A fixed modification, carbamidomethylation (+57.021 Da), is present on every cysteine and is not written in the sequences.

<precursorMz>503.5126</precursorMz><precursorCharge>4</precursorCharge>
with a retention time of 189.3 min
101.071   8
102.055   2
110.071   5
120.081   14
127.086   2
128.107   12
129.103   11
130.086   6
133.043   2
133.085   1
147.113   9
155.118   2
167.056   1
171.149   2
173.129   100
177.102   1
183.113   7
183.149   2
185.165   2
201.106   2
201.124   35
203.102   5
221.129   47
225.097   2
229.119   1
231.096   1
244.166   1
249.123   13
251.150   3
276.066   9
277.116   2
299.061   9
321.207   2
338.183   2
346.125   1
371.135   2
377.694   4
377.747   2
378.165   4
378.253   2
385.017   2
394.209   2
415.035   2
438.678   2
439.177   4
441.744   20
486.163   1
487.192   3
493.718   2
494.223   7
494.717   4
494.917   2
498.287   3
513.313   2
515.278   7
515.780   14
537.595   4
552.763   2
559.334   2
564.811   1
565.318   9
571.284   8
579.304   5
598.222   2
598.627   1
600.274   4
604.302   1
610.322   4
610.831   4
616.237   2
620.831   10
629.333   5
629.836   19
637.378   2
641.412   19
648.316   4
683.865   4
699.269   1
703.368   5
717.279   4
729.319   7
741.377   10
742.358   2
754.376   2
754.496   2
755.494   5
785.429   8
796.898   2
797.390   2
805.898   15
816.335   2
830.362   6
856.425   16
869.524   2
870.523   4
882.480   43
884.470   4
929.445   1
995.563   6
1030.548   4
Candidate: TVVTEDFSHLPPEQQRK
Confidence in the match: 0.99
Modifications: none
Formula: C88H139N25O29
Theoretical neutral mass: 2010.0171 Da
Bonds covered: 10 of 16
Source protein: Cdc42-interacting protein 4 (TRIP10, Q15642)
Labelled peaks:
101.071 immonium Q
102.055 immonium E
110.071 immonium H
120.081 immonium F
129.103 y1-H2O
130.086 y1-NH3
147.113 y1
173.129 a2
183.113 b2-H2O
201.124 b2
203.102 TE-CO internal
225.097 SH internal
231.096 TE internal
251.150 HL internal
338.183 SHL internal
346.125 TED internal
441.744 y7²⁺
487.192 DFSH internal
498.287 y8²⁺
537.595 y13³⁺
559.334 y4
571.284 y14³⁺
604.302 y15³⁺
683.865 y11²⁺
741.377 y12²⁺
785.429 y6
796.898 y13-H2O²⁺
797.390 y13-NH3²⁺
805.898 y13²⁺
856.425 y14²⁺
882.480 y7
995.563 y8

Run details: The sample was obtained from Homo sapiens. Sample conditions: material: colorectal tissue, microdissected cells (FFPE); clinical group: normal mucosa. MS2 fragmentation method: HCD.